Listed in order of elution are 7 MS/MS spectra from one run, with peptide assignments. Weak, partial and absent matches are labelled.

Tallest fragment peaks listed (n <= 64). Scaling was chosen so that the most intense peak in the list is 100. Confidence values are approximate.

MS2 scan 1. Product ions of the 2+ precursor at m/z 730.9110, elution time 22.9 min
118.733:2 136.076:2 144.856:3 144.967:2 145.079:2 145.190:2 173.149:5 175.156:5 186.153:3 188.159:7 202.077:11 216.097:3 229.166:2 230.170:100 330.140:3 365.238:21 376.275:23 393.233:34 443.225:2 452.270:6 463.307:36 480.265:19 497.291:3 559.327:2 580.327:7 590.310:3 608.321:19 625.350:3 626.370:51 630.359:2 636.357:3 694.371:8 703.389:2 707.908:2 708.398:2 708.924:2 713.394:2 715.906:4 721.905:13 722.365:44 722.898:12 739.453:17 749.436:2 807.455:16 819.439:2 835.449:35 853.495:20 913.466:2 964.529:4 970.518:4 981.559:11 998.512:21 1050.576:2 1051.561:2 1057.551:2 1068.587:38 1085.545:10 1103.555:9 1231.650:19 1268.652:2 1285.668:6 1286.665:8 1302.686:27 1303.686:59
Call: (tmt)-YSQNLYSK(tmt)
ID confidence: 65%
Also possible: (tmt)-YSQNYLSK(tmt) 10%
The peaks leave doubt about the order of one residue pair.
Identified fragments under the best match:
whole tag 230.170
y3+ 626.370
b4+ 722.365
y7+ 1068.587
y2+ 463.307
b5+ 835.449
b1+ 393.233
y1+ 376.275
a1+ 365.238
b6+ 998.512
y5+ 853.495
b3+ 608.321
b2+ 480.265
y4+ 739.453
a5+ 807.455
prec-H2O++ 721.905
y6+ 981.559
b7+ 1085.545
a4+ 694.371
a3+ 580.327
a2+ 452.270
a6+ 970.518
y6-NH3+ 964.529
SQN internal 330.140
b3-H2O+ 590.310
SQ internal 216.097
Imm-Y 136.076
SQNL internal 443.225
a7+ 1057.551
y7-H2O+ 1050.576
y7-NH3+ 1051.561

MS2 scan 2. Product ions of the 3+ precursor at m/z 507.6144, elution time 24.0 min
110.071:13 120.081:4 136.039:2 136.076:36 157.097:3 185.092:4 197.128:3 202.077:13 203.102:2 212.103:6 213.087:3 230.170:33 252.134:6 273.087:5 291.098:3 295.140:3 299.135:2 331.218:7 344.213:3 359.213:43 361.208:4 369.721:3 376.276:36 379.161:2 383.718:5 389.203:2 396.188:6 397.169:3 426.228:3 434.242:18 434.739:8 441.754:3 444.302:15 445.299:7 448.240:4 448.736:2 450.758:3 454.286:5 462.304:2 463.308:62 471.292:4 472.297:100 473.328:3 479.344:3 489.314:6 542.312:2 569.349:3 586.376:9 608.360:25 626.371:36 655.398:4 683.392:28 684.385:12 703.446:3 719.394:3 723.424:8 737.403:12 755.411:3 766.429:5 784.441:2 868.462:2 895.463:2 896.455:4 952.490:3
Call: (tmt)-ELPNTE(-h2o)YSK(tmt)
ID confidence: 50%
Also possible: (tmt)-ELPNT(-h2o)EYSK(tmt) 35%
Same sequence; the site is what is uncertain.
Identified fragments under the best match:
b2+ 472.297
y2+ 463.308
b1+ 359.213
y1+ 376.276
y3+ 626.371
Imm-Y 136.076
whole tag 230.170
b4+ 683.392
y3-H2O+ 608.360
a2+ 444.302
y4+ 737.403
y2-H2O+ 445.299
a1+ 331.218
PN internal 212.103
b2-H2O+ 454.286
b5-H2O+ 766.429
TE(-h2o)-CO internal 185.092
a4+ 655.398
TE(-h2o) internal 213.087
y6+ 952.490
b3+ 569.349
y4-H2O+ 719.394
b5+ 784.441

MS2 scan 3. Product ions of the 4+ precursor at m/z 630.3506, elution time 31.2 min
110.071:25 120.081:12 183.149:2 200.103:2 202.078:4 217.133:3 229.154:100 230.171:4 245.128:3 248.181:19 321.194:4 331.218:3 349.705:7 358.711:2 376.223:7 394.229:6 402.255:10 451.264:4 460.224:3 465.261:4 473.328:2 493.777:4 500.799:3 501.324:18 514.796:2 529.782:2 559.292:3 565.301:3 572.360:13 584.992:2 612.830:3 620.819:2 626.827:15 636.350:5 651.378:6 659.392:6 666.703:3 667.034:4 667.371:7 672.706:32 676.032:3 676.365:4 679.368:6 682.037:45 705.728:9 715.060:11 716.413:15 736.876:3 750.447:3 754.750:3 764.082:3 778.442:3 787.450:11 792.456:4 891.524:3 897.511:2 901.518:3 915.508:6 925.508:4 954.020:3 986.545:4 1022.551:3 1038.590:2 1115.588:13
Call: (tmt)-LATDAIDTAN(deam)LIDIIENDK(tmt) selected as M+1
ID confidence: 30%
Also possible: (tmt)-LATDAIDTANLIDIIENDK(tmt) selected as M+2 25%; (tmt)-LATDAIDTANLIDIIEN(deam)DK(tmt) selected as M+1 5%
A deamidated peptide is hard to tell from a heavier isotope of the unmodified one.
Identified fragments under the best match:
y9++ 651.378
whole tag 230.171
y7-NH3++ 529.782

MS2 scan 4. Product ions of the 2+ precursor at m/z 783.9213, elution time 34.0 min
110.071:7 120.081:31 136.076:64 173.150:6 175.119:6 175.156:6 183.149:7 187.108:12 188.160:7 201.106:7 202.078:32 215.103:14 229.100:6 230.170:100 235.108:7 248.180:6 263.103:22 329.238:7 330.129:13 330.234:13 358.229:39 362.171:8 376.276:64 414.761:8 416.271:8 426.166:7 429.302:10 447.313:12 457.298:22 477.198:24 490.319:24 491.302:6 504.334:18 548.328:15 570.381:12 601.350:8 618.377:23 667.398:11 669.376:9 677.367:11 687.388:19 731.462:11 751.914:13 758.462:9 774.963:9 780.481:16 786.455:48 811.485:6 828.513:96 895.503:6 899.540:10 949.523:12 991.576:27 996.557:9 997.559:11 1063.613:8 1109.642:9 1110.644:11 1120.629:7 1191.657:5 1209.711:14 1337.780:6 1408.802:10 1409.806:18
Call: FDVDVYPLQNK(tmt)
ID confidence: 99%
Also possible: n/a
Elemental formula: C70[13C]4H112N15[15N]O21; Explained intensity: 49%
Identified fragments:
whole tag 230.170
y5+ 828.513
Imm-Y 136.076
y1+ 376.276
Imm-F 120.081
y6+ 991.576
b4+ 477.198
y2+ 490.319
y3+ 618.377
b2+ 263.103
DVD internal 330.129
y4+ 731.462
y5++ 414.761
b3+ 362.171
y3-NH3+ 601.350
a2+ 235.108
y5-NH3+ 811.485

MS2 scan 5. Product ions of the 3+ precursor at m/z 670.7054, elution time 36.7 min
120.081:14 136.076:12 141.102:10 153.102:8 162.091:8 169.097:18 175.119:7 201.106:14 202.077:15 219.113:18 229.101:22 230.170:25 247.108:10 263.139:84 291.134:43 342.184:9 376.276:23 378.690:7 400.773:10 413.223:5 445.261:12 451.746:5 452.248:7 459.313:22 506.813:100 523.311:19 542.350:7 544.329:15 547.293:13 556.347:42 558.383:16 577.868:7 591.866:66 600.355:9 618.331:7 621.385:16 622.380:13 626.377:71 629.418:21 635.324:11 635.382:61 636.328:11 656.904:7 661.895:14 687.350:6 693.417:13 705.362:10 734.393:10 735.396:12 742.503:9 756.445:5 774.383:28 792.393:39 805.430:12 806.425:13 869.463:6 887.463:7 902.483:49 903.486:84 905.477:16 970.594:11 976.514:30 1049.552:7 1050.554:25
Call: (tmt)-TTDASSIAPMLAVM(ox)K(tmt)
ID confidence: 99%
Also possible: n/a
Elemental formula: C81[13C]8H154N18[15N]2O27S2; Explained intensity: 25%
Identified fragments:
b6+ 792.393
b8+ 976.514
b6-H2O+ 774.383
whole tag 230.170
y1+ 376.276
y2-CH4SO+ 459.313
y4-CH4SO+ 629.418
y2+ 523.311
y3-CH4SO+ 558.383
b7+ 905.477
y4+ 693.417
y3+ 622.380
b3+ 547.293
y7-CH4SO+ 970.594
b5+ 705.362
y5-CH4SO+ 742.503
b4+ 618.331
b7-H2O+ 887.463
b5-H2O+ 687.350

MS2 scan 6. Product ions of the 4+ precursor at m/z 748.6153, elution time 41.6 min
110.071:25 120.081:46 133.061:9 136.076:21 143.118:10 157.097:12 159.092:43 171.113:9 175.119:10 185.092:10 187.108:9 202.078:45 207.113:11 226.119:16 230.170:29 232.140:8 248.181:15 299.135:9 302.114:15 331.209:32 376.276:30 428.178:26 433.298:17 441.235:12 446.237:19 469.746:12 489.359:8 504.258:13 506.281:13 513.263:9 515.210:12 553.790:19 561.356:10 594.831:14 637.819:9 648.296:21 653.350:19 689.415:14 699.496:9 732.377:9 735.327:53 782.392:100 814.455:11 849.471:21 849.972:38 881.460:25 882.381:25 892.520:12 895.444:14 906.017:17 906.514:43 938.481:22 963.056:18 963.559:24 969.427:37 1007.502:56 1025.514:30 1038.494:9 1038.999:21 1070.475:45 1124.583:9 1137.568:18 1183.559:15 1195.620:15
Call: (tmt)-EFFEVGSVAVSPNN(deam)ELASFSSDDVGR selected as M+2
ID confidence: 35%
Also possible: (tmt)-EFFEVGSVAVSPN(deam)NELASFSSDDVGR selected as M+2 35%; (tmt)-EFFEVGSVAVSPNNELASFSSDDVGR selected as M+3 20%
A deamidated peptide is hard to tell from a heavier isotope of the unmodified one.
Identified fragments under the best match:
b4+ 782.392
b7-H2O+ 1007.502
y7+ 735.327
Imm-F 120.081
y9+ 969.427
y3+ 331.209
b7+ 1025.514
whole tag 230.170
b5+ 881.460
b6+ 938.481
y6+ 648.296
b3+ 653.350
y4+ 446.237
b9+ 1195.620
b2+ 506.281
y1+ 175.119
SPN internal 299.135
b8+ 1124.583
y2+ 232.140

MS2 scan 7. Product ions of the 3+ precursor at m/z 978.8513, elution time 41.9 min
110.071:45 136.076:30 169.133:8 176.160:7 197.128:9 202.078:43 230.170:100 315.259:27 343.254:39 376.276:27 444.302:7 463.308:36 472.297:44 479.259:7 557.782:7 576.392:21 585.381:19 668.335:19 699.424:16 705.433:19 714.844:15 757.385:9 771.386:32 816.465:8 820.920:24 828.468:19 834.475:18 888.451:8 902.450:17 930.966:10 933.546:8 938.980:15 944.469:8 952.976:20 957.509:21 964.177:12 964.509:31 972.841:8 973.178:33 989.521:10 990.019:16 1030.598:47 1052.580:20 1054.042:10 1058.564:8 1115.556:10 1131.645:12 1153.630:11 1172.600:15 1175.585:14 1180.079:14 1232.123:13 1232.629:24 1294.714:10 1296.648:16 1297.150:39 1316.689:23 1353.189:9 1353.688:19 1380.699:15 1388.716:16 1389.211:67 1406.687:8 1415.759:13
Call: no peptide assigned

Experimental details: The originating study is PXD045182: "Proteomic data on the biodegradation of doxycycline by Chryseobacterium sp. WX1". The sample originates from Chryseobacterium sp. P567. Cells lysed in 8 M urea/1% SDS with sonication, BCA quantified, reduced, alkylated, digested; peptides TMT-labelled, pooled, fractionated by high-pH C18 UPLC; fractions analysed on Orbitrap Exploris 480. Conditions of this sample: strain: WX1; material: cells; time: 24 h; medium: doxycycline degradation medium. Proteins were cut into peptides with trypsin. Fragmentation: HCD; instrument: Orbitrap Exploris 480.